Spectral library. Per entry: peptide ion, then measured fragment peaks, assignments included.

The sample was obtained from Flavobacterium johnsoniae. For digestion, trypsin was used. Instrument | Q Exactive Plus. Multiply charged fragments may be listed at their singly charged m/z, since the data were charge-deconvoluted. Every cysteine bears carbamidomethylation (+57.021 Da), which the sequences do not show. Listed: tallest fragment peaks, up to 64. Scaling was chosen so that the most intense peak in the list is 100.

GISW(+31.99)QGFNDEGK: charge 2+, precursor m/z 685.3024
<peaks>
* m/z 97.753, abundance 4
* m/z 101.071, abundance 5, ion Imm-Q
* m/z 105.066, abundance 7
* m/z 110.072, abundance 5
* m/z 120.081, abundance 15, ion Imm-F
* m/z 129.102, abundance 19, ion y1-H2O
* m/z 130.086, abundance 7, ion y1-NH3
* m/z 136.076, abundance 31
* m/z 143.118, abundance 87, ion a2
* m/z 147.113, abundance 13, ion y1
* m/z 149.045, abundance 5
* m/z 167.055, abundance 7
* m/z 171.113, abundance 35, ion b2
* m/z 174.055, abundance 12
* m/z 175.119, abundance 6
* m/z 186.123, abundance 6, ion y2-H2O
* m/z 187.144, abundance 9
* m/z 191.081, abundance 6
* m/z 197.128, abundance 6
* m/z 204.134, abundance 26, ion y2
* m/z 215.139, abundance 16
* m/z 225.042, abundance 13
* m/z 231.111, abundance 7
* m/z 239.095, abundance 18
* m/z 241.093, abundance 5
* m/z 243.132, abundance 6
* m/z 258.144, abundance 5, ion b3
* m/z 278.113, abundance 7, ion int. SW(+31.99)-CO
* m/z 284.160, abundance 9
* m/z 285.008, abundance 10
* m/z 299.060, abundance 12
* m/z 306.107, abundance 16, ion int. SW(+31.99)
* m/z 315.166, abundance 12, ion y3-H2O
* m/z 333.176, abundance 14, ion y3
* m/z 355.067, abundance 49
* m/z 359.026, abundance 100
* m/z 374.131, abundance 5
* m/z 385.209, abundance 6
* m/z 418.206, abundance 4
* m/z 419.206, abundance 6
* m/z 429.087, abundance 14
* m/z 430.087, abundance 37
* m/z 434.164, abundance 6, ion int. SW(+31.99)Q
* m/z 448.203, abundance 14, ion y4
* m/z 461.166, abundance 6
* m/z 534.258, abundance 4
* m/z 545.206, abundance 5
* m/z 562.247, abundance 17, ion y5
* m/z 598.262, abundance 6
* m/z 676.335, abundance 5
* m/z 690.353, abundance 6
* m/z 709.312, abundance 14, ion y6
* m/z 754.351, abundance 12
* m/z 766.337, abundance 78, ion y7
* m/z 791.402, abundance 12
* m/z 793.420, abundance 7
* m/z 794.420, abundance 13
* m/z 855.400, abundance 24
* m/z 877.370, abundance 46, ion y8-NH3
* m/z 894.388, abundance 18, ion y8
* m/z 998.400, abundance 4
* m/z 1187.596, abundance 23
* m/z 1199.507, abundance 17, ion y10
* m/z 1200.488, abundance 11
</peaks>
Posterior probability: 90%